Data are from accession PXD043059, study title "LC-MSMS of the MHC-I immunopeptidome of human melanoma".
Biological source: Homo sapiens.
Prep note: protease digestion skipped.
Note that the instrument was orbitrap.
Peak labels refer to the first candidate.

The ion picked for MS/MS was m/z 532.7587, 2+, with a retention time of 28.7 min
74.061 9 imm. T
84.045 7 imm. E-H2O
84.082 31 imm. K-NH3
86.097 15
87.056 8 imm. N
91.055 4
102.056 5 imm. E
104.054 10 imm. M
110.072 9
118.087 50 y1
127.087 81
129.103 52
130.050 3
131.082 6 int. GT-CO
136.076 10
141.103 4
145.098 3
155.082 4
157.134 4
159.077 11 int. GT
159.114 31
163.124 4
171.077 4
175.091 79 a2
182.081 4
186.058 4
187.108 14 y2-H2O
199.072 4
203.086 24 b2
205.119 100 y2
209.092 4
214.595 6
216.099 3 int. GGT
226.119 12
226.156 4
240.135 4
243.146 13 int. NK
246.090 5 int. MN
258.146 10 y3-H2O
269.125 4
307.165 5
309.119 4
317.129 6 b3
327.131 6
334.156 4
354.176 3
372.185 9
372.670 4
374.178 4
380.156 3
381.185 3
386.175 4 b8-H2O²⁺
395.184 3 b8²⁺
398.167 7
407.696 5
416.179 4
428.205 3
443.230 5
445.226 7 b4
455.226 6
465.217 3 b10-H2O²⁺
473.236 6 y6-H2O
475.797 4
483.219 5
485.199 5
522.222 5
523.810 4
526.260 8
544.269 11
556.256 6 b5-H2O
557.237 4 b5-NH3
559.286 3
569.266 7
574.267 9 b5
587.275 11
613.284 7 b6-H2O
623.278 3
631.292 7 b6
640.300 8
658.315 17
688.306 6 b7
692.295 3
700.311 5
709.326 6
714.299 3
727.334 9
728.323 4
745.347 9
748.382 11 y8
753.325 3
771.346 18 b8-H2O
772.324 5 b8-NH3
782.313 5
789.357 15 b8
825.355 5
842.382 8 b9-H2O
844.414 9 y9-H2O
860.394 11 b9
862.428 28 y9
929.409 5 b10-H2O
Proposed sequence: AMNKEGGTASV [99%]
Molecular formula: C42H73N13O17S; Precursor mass error: +5.7 ppm; Intensity explained: 53%; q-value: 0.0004; Protein's organism: Homo sapiens; Residues whose order the peaks leave open: A1-M2